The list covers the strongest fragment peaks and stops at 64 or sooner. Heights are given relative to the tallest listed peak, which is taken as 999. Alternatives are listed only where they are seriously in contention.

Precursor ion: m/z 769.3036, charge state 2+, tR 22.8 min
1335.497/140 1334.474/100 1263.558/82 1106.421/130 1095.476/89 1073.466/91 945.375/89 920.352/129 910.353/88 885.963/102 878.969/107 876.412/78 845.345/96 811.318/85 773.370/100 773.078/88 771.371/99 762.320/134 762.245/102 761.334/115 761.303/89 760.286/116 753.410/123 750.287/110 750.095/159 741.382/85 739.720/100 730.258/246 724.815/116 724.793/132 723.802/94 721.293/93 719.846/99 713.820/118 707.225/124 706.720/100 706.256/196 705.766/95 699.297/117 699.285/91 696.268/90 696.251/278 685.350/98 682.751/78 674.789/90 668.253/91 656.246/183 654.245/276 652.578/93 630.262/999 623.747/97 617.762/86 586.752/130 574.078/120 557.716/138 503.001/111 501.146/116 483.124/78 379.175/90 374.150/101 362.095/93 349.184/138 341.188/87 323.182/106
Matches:
- YDC(cam)RPEESC(cam)HGK (low)
Assigned peaks: 341.188 -> y3; 630.262 -> y10^2; 1334.474 -> b10; 696.251 -> b11^2; 323.182 -> y3-18; 699.285 -> y6-18

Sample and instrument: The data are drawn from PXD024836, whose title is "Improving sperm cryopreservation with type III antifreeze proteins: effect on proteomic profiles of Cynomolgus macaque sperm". Sample details: organism: Macaca fascicularis; material: sperm. The protease used was trypsin. These spectra were measured on timsTOF Pro.